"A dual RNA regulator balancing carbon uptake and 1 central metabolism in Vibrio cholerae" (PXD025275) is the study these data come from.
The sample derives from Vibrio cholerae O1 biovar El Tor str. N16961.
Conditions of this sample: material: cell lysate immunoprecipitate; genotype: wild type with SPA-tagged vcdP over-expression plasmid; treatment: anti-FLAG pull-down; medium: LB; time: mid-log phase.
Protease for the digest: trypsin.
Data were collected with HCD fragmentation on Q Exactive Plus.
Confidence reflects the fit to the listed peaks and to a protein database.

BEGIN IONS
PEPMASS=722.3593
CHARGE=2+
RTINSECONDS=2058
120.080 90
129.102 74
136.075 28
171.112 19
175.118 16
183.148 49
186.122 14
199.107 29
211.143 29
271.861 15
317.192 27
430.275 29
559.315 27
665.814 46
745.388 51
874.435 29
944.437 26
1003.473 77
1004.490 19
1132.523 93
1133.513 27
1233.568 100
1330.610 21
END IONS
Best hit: LPTEEEWEIAAR - 0.99
Chemical formula: C64H98N16O22
Monoisotopic mass: 1442.7042 Da
Mass error: -0.1 ppm
Share of listed intensity explained: 69%
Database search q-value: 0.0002
Protein match: NirV (VC_A1077, Q9KKM6)
Organism: Vibrio cholerae
Order not fixed by the main ion series: none
Fragment assignments: [(171.112, "PT-CO internal"), (175.118, "y(1)"), (183.148, "a(2)"), (199.107, "PT internal"), (211.143, "b(2)"), (317.192, "y(3)"), (430.275, "y(4)"), (559.315, "y(5)"), (665.814, "y(11)++"), (745.388, "y(6)"), (874.435, "y(7)"), (1003.473, "y(8)"), (1132.523, "y(9)"), (1233.568, "y(10)"), (1330.610, "y(11)")]